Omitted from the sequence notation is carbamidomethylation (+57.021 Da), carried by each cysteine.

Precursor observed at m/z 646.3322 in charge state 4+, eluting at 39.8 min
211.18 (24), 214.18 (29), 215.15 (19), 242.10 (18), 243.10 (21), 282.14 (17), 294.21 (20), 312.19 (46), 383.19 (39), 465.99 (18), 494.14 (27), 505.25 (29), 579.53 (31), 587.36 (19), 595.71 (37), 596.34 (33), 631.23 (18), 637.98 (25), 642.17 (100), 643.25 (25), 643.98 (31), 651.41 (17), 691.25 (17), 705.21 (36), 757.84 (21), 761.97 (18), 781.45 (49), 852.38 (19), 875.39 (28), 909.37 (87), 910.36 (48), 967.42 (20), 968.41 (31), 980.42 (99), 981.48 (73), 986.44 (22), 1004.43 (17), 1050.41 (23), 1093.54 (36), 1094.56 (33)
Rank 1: QLAAQHPDSINQYIQGKDEWIK
P(correct): 90%
Modifications: none
Error: +2.8 ppm
Explained intensity: 30%
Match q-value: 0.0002
Source protein: UPF0157 protein YqkA (yqkA, P54564)
Species: Bacillus subtilis
Neutral mass: 2581.300 Da
Stretches of unproven order: Q1-L2, A3-Q5, P7-Q15, G16-D18, E19-K22
Peak labels: 875.39: y7; 967.42: y16 2+; 691.25: y17 3+; 242.10: b2; 1004.43: b18 2+; 243.10: y2-NH3; 986.44: y8-NH3; 494.14: b5-H2O; 631.23: b6-H2O; 579.53: b11-H2O 2+; 214.18: a2; 781.45: y20 3+ or b14-H2O 2+; 642.17: precursor-H2O 4+

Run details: The sample under study is from Bacillus subtilis subsp. subtilis NCIB 3610 = ATCC 6051 = DSM 10. The sample: strain: NCIB 3610; material: pellicle biofilm cells; time: 32 h. Enzymatic digestion was performed using trypsin. The fragments were produced by HCD. Fragment masses are of low resolution, good to about 0.5 m/z.